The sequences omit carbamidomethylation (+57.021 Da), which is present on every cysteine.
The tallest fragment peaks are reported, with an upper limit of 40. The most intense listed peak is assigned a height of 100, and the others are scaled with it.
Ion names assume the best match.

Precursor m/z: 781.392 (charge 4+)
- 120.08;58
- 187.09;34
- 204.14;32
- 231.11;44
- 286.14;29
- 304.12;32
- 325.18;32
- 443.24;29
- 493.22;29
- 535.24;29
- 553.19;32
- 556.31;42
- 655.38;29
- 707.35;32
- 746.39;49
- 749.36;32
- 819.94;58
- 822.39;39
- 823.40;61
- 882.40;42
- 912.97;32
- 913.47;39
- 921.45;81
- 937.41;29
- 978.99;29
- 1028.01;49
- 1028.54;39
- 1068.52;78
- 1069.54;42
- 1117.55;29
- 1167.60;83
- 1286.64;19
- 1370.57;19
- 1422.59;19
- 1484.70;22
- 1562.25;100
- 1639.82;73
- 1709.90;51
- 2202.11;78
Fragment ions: y(2) +GK (204.14), y(15)++ (746.39), y(16)++ +F (819.94), y(17) +A (1709.90), y(18)++ +D (912.97), y(20)++ +VM (1028.01), y(21) +F (2202.11), b(6) (707.35), b(7) +D (822.39), b(8) +V (921.45), b(9) +F (1068.52), b(10) +V (1167.60), b(13) +MDA (1484.70), imm F (120.08), y(18)++ iso1 (913.47)
Possible sequences: {"KYAALCDVFVMDAFGTAHRAQASTHGIGK": 0.90}
Modifications: only the fixed ones; Formula: C137H212N40O40S2; Calculated mass: 3121.5226 Da; Cleavages seen: 10 of 28; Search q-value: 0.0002; Protein's organism: Escherichia coli; Measured neutral mass: 3121.539 Da; Order not shown by the fragments: K1-C6, G15-I27, G28-K29

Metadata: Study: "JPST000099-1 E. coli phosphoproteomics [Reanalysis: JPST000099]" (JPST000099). The material is from Escherichia coli. Conditions of this sample: extract: phosphopeptide enrichment. Enzyme: trypsin. The mass spectrometer used for acquisition was TripleTOF 5600.